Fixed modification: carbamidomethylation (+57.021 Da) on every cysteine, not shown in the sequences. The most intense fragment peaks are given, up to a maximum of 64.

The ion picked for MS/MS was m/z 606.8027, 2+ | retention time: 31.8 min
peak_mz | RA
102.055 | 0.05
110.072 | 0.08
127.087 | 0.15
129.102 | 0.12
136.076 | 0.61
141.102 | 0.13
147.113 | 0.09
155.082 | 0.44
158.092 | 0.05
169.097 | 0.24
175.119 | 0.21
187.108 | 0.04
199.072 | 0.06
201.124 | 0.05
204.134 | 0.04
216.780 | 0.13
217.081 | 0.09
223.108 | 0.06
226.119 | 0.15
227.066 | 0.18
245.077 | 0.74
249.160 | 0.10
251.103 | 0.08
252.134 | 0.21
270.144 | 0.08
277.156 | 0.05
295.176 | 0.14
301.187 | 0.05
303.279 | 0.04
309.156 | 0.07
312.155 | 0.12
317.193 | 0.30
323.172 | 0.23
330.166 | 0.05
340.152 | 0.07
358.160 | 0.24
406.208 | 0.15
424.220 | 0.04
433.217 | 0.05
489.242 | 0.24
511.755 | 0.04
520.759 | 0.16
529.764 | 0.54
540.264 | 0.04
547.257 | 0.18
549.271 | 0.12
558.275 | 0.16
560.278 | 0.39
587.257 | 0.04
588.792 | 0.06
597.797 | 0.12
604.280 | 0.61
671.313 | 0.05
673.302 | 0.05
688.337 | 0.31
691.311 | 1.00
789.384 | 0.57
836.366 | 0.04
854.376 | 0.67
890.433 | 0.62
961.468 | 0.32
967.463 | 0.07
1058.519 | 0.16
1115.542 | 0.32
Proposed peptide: PGPATTQAGDAAR
P(correct): 99%
Other contenders: n/a
Chemical formula: C49H81N17O19 | Calculated mass: 1211.5895 Da | Mass error: +1.1 ppm | Share of listed intensity explained: 52% | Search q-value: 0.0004 | Cleavage: one end was not made by the enzyme
Annotation: {"y9": 890.433, "y8": 789.384, "y11^2+": 529.764, "b2": 155.082, "y6": 560.278, "y12": 1115.542, "y10": 961.468, "y7": 688.337, "y3": 317.193, "y5": 489.242, "internal PA": 169.097, "b4": 323.172, "y1": 175.119, "b3": 252.134, "y12^2+": 558.275, "y11-H2O^2+": 520.759, "y11": 1058.519, "b5-H2O": 406.208, "internal GPA": 226.119, "a2": 127.087, "a4": 295.176, "internal PA-CO": 141.102, "precursor-H2O^2+": 597.797, "y12-H2O^2+": 549.271, "internal PAT": 270.144, "y1-NH3": 158.092, "y7-NH3": 671.313, "b5": 424.220}

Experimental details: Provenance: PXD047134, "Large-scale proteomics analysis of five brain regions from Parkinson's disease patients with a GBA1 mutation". Material from Homo sapiens was analysed. Conditions of this sample: material: brain tissue; clinical group: idiopathic Parkinson's disease. Digest: trypsin. Instrument: Q Exactive HF; fragmentation: HCD.